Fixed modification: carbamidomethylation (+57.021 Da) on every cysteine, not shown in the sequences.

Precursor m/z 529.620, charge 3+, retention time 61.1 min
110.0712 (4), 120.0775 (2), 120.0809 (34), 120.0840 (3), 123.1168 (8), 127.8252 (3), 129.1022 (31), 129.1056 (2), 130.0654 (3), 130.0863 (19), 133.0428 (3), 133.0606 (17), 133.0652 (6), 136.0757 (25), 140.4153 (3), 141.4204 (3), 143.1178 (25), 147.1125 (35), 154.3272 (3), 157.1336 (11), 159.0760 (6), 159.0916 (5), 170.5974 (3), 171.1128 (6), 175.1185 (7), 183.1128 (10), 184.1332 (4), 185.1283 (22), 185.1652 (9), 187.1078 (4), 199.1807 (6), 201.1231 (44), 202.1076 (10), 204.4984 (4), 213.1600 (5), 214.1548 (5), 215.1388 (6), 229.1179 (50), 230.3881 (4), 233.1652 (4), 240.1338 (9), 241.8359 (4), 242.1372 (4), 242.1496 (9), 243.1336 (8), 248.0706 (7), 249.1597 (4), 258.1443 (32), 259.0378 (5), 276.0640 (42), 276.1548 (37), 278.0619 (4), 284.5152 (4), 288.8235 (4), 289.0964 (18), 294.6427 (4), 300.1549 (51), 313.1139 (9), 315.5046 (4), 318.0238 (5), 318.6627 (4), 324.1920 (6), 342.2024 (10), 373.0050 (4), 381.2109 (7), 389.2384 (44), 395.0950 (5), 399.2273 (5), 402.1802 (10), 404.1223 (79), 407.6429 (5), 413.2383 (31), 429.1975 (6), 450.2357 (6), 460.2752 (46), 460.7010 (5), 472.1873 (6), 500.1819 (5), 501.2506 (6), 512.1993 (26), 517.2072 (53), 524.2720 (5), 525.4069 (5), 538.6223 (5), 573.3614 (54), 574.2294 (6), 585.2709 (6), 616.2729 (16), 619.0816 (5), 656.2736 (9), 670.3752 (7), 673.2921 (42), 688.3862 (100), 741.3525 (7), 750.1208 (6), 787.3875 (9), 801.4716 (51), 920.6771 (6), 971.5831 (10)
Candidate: DCQLVGLLDLALEK
Confidence in the match: 99%
Calculated monoisotopic mass: 1585.8385 Da | Intensity explained: 73% | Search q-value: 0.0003 | Measured neutral mass: 1585.838 Da
Peak labels:
y1-H2O: 129.1022
y1-NH3: 130.0863
Imm-C(cam): 133.0428
GL-CO internal: 143.1178
y1: 147.1125
LA-CO internal: 157.1336
GL internal: 171.1128
LA internal: 185.1283
LV-CO internal: 185.1652
LD-CO internal: 201.1231
LV internal: 213.1600
QL-CO internal: 214.1548
LE-CO internal: 215.1388
LD internal: 229.1179
QL internal: 242.1496
LE internal: 243.1336
a2: 248.0706
y2-H2O: 258.1443
b2: 276.0640
y2: 276.1548
CQ internal: 289.0964
DLA internal: 300.1549
LLD internal: 342.2024
y3: 389.2384
CQL internal: 402.1802
b3: 404.1223
LDLA internal: 413.2383
y4: 460.2752
b4-NH3: 500.1819
CQLV internal: 501.2506
b4: 517.2072
y5: 573.3614
b5: 616.2729
b6-NH3: 656.2736
y6-H2O: 670.3752
b6: 673.2921
y6: 688.3862
y7: 801.4716
y9: 971.5831

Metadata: Digestion of the proteins employed trypsin. The spectra come from Q Exactive, and fragmentation was by HCD.